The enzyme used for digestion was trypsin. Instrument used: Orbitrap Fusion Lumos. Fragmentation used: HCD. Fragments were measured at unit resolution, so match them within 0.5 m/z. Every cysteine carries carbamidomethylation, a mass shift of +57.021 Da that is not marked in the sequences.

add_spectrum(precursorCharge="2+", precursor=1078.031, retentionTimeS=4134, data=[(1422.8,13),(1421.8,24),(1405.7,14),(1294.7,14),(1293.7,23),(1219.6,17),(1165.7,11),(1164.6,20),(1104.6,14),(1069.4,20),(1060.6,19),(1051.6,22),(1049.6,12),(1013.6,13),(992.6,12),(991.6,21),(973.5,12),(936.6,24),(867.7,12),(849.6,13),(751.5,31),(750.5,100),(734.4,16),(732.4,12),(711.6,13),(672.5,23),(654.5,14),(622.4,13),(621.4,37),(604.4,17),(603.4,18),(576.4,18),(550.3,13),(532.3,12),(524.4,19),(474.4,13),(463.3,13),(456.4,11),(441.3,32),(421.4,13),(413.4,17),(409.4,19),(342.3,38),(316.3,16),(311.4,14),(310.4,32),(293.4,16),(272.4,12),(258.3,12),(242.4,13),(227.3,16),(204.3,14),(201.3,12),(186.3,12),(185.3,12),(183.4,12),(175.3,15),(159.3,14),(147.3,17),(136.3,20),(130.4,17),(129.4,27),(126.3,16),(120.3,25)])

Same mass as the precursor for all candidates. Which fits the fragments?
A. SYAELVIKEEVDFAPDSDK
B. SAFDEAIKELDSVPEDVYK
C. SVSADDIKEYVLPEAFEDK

Choice B (SAFDEAIKELDSVPEDVYK). Count of matched b and y ions: 1 for A, 22 for B and 4 for C.

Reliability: strong, 90%
Annotation: 147.3 -> y1, 310.4 -> y2, 409.4 -> y3, 524.4 -> y4, 750.5 -> y6, 849.6 -> y7, 936.6 -> y8, 1051.6 -> y9, 1164.6 -> y10, 1293.7 -> y11, 1421.8 -> y12, 711.6 -> y12++, 159.3 -> b2, 421.4 -> b4, 550.3 -> b5, 621.4 -> b6, 734.4 -> b7, 991.6 -> b9, 1104.6 -> b10, 1219.6 -> b11, 1405.7 -> b13, 732.4 -> y6-H2O, 532.3 -> b5-H2O, 603.4 -> b6-H2O, 973.5 -> b9-H2O, 136.3 -> Y immonium, 622.4 -> b6 isotope, 751.5 -> y6 isotope, 992.6 -> b9 isotope, 1165.7 -> y10 isotope, 1294.7 -> y11 isotope, 1422.8 -> y12 isotope